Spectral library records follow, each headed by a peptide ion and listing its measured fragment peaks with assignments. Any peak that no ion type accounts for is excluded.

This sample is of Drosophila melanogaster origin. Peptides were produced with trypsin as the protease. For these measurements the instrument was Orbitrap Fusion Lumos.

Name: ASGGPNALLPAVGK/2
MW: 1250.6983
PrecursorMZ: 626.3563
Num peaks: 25
129.102 2 y1-H2O
131.081 2 a2
159.074 4 b2
169.098 2 int PA
204.135 27 y2
212.104 5 int PN
228.136 2 int AVG
268.167 5 int PAV
273.119 7 b4
303.204 8 y3
374.234 3 y4
467.187 10 b6-NH3
471.294 100 y5
484.214 4 b6
555.259 5 b7
584.379 44 y6
651.311 3 b8-NH3
668.330 5 b8
697.463 61 y7
763.409 6 b9-H2O
768.500 34 y8
781.423 7 b9
882.543 10 y9
979.599 19 y10
1093.626 8 y12
Estimated probability: 99%

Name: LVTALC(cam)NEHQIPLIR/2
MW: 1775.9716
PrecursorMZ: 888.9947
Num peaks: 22
175.118 3 y1
185.164 2 a2
314.209 1 b3
367.232 2 b4-H2O
385.242 2 b4
498.340 19 y4
611.425 4 y5
640.330 3 b11^2+
732.398 3 y12^2+
739.484 2 y6
773.922 2 y13-H2O^2+
832.436 2 y14^2+
876.536 5 y7
1005.601 2 y8
1119.615 5 y9
1166.552 9 b10
1279.647 29 b11
1375.719 2 y11-NH3
1392.724 5 y11
1564.820 18 y13
1602.895 2 b14
1776.969 100 prec
Estimated probability: 99%

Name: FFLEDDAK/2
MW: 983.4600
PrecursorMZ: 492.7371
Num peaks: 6
218.147 10 y2
267.148 50 a2
295.145 14 b2
577.248 17 y5
690.332 100 y6
837.395 29 y7
Estimated probability: 99%

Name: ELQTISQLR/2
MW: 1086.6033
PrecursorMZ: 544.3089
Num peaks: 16
175.119 8 y1
215.138 27 a2
225.122 9 b2-H2O
242.150 6 int LQ
243.135 4 b2
288.207 6 y2
353.182 14 b3-H2O
371.193 4 b3
416.262 7 y3
454.230 13 b4-H2O
503.294 100 y4
616.377 33 y5
717.425 98 y6
827.475 36 y7-H2O
828.449 13 y7-NH3
845.483 62 y7
Estimated probability: 99%